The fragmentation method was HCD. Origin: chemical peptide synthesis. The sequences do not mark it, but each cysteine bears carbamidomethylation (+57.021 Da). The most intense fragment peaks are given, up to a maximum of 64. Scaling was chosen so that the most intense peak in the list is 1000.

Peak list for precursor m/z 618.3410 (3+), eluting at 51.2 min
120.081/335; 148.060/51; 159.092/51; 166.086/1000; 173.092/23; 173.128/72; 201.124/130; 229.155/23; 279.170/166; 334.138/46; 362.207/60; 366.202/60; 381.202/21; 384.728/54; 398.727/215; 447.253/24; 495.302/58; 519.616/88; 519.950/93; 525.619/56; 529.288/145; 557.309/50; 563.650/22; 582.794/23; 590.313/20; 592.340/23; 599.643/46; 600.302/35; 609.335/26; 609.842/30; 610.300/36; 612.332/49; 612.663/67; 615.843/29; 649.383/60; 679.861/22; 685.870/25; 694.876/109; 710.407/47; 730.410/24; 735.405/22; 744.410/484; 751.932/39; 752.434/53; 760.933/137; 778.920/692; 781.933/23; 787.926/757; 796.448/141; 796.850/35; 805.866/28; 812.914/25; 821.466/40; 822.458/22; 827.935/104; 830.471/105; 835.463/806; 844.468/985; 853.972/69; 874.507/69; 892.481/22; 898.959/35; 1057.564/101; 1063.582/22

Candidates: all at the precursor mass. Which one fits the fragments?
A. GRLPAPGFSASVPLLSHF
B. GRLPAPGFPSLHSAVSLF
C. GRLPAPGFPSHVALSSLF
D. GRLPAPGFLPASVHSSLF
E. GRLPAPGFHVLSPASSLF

Result: B, GRLPAPGFPSLHSAVSLF. Ion matches (b and y): 9 for A, 16 for B, 14 for C, 13 for D and 13 for E.

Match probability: 0.99
Explained peaks:
m/z 166.09: y1
m/z 279.17: y2
m/z 366.20: y3
m/z 1057.56: y10
m/z 529.29: y10²⁺
m/z 679.86: y13²⁺
m/z 495.30: b5
m/z 649.38: b7
m/z 796.45: b8
m/z 398.73: b8²⁺
m/z 447.25: b9²⁺
m/z 615.84: b12²⁺
m/z 694.88: b14²⁺
m/z 744.41: b15²⁺
m/z 787.93: b16²⁺
m/z 844.47: b17²⁺
m/z 685.87: b14-H2O²⁺
m/z 735.41: b15-H2O²⁺
m/z 778.92: b16-H2O²⁺
m/z 835.46: b17-H2O²⁺
m/z 612.33: precursor-H2O³⁺
m/z 612.66: precursor-NH3³⁺
m/z 173.13: int. SL-CO
m/z 201.12: int. SL
m/z 120.08: F immonium